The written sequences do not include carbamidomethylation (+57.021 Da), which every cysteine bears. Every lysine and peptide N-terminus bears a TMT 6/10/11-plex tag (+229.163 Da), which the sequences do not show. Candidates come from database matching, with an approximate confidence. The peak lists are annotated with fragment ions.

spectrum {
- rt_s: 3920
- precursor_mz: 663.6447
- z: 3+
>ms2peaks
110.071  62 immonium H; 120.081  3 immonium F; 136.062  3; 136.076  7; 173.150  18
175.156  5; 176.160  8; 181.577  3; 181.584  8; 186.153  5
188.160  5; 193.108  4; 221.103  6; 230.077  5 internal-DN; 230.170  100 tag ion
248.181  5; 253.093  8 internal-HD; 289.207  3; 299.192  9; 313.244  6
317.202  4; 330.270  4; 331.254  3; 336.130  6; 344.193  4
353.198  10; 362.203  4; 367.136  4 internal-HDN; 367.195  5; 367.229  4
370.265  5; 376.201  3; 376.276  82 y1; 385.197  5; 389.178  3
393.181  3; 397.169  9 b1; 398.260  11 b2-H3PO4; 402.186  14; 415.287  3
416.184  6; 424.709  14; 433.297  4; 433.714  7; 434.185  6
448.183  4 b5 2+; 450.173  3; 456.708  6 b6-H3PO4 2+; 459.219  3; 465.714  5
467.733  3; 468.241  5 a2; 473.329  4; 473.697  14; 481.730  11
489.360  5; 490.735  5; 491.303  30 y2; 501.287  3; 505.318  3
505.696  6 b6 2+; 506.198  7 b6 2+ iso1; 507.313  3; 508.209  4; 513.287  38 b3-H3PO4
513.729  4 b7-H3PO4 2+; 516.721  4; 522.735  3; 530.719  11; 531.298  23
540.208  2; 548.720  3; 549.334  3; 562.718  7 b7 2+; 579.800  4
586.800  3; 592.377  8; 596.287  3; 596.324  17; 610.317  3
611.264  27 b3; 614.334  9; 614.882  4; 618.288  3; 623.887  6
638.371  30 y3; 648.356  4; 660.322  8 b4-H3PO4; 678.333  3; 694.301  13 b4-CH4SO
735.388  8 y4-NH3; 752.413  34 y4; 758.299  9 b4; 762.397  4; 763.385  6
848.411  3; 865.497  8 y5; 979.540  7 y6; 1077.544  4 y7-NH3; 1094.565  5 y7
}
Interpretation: S(+79.97)VDM(+15.99)HDNLNFDK
Chance of being right: 99%
Molecular formula: C76[13C]8H132N19[15N]2O30PS
Monoisotopic mass: 1987.9116 Da
Precursor error: +0.3 ppm
Matched intensity: 57%
Cleavages seen: 10 of 11

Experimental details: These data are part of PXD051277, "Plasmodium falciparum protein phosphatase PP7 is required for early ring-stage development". Organism(s): Plasmodium falciparum 3D7. The study examines the role of the calcium-dependent phosphatase PP7 in asexual blood-stage Plasmodium falciparum using a rapamycin-inducible DiCre gene disruption line. Schizonts from vehicle (DMSO) and rapamycin-treated PP7-HA:loxP parasites (five replicates each) were pooled into one TMT10plex set for phosphoproteomics, so each run mixes both conditions. Experimental condition: strain: 3D7 DiCre PP7-HA:loxP; material: schizonts (saponin-lysed parasite pellet); medium: RPMI 1640 with Albumax II in human erythrocytes; extract: SMOAC phosphopeptide enrichment, basic reversed-phase fractionation; tmt channels: vehicle (DMSO) vs rapamycin-induced PP7 disruption, 5 each; fraction: fraction 4. Enzyme used for proteolysis: trypsin. Spectra from Orbitrap Eclipse, fragmentation method HCD.